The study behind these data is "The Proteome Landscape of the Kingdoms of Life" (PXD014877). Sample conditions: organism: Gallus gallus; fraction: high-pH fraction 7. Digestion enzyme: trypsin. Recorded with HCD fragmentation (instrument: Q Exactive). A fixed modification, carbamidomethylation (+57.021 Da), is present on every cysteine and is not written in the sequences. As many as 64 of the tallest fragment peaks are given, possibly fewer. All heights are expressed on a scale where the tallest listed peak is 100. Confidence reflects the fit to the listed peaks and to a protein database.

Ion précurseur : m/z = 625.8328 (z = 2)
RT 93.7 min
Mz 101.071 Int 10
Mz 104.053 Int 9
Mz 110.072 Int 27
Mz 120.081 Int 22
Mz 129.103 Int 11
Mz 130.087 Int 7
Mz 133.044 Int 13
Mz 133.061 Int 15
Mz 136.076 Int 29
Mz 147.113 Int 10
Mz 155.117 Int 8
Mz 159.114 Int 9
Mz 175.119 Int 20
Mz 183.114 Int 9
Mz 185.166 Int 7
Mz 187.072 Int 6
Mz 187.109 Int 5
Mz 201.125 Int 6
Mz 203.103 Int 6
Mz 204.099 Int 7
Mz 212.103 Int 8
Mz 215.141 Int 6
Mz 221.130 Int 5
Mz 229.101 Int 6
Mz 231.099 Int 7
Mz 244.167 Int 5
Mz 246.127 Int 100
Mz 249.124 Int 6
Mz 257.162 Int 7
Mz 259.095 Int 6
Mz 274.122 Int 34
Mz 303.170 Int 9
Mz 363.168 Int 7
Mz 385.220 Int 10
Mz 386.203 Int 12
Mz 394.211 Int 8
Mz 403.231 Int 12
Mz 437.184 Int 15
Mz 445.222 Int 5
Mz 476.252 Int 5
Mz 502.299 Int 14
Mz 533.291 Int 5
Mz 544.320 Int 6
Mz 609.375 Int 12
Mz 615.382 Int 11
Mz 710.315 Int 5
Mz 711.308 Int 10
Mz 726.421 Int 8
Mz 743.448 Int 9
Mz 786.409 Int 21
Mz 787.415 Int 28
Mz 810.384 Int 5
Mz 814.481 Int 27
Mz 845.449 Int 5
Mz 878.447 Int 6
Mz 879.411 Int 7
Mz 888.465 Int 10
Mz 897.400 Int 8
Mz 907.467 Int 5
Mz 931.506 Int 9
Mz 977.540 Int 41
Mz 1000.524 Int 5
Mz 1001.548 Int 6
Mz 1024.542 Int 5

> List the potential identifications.
CLYAQLVQQK
Posterior probability: 0.99
Competing matches: none close

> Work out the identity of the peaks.
147.11 = y1 | 403.23 = y3 | 502.30 = y4 | 615.38 = y5 | 743.45 = y6 | 814.48 = y7 | 977.54 = y8 | 274.12 = b2 | 437.18 = b3 | 129.10 = y1-H2O | 130.09 = y1-NH3 | 257.16 = y2-H2O | 385.22 = y3-H2O | 386.20 = y3-NH3 | 726.42 = y6-NH3 | 133.04 = a1 | 246.13 = a2 | 363.17 = internal YAQ | 476.25 = internal LYAQ | 101.07 = immonium Q | 136.08 = immonium Y

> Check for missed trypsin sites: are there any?
The peptide contains none.